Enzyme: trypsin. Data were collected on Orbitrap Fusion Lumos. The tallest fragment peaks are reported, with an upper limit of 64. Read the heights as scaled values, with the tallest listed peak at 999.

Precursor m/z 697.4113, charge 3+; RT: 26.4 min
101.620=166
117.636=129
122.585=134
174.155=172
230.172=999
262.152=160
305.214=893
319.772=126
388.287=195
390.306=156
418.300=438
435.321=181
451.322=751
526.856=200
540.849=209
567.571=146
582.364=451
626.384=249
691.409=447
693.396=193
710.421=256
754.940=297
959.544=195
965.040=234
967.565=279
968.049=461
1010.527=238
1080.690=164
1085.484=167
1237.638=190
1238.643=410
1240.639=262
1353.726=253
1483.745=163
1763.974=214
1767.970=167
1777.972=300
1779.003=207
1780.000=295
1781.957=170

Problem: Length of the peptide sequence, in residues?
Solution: It has 10 residues.

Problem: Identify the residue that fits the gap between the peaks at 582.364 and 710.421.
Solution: The residue matching the gap of 128.057 is glutamine (Q), residue mass 128.059.

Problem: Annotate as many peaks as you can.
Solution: 451.322 = y1, 582.364 = y2, 710.421 = y3, 1010.527 = y6, 1240.639 = y8, 418.300 = b1, 1080.690 = b4, 540.849 = b4++, 626.384 = b6++, 754.940 = b8++, 693.396 = y3-NH3, 390.306 = a1, 691.409 = parent-H2O+++, 305.214 = tag ion

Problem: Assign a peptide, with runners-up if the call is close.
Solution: (tmtpro)-LK(tmtpro)TEGNEQMK(tmtpro) - 0.99

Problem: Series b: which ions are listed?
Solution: b1, b4, b6 and b8.

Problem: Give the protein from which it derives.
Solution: Small glutamine-rich tetratricopeptide repeat-containing protein alpha (Sgta, Q8BJU0), residues 95 to 104.

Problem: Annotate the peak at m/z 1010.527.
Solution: Ion: y6. m/z: 1010.527. Corresponds to the last 6 residues (GNEQMK), charge 1+.

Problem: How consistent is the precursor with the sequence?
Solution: Theoretical m/z 697.4080; mass error +4.7 ppm.